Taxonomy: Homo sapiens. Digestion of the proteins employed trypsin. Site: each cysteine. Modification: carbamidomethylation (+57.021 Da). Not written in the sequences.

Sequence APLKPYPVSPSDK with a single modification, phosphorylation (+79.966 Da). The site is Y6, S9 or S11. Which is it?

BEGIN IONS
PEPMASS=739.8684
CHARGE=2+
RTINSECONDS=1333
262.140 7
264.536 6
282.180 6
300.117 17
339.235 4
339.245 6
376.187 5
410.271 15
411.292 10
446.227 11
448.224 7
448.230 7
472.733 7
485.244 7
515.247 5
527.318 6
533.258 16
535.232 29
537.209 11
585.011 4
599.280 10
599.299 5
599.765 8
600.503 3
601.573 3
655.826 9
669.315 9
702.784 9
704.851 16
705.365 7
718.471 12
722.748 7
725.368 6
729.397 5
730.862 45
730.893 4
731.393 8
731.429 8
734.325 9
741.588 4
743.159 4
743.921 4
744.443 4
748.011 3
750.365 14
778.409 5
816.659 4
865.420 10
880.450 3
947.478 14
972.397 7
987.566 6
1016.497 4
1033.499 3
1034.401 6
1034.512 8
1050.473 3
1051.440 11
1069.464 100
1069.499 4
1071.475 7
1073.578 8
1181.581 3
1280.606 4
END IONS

Judged by y5 at 533.258 and b6 at 750.365, the fit is to Y6 and not to S9. It is Y6, and not S11, that fits y4 at 446.227, y5 at 533.258 and b6 at 750.365. The modification lies on Y6, hence APLKPY(ph)PVSPSDK.

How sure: 0.99
What each peak is: 262.140 y2 | 446.227 y4 | 533.258 y5 | 972.397 y8 | 1069.464 y9 | 535.232 y9²⁺ | 599.280 y10²⁺ | 655.826 y11²⁺ | 282.180 b3 | 410.271 b4 | 750.365 b6 | 1033.499 b9 | 515.247 y5-H2O | 1051.440 y9-H2O | 1016.497 b9-NH3 | 730.862 prec-H2O²⁺ | 300.117 internal PSD | 537.209 internal PY(ph)PV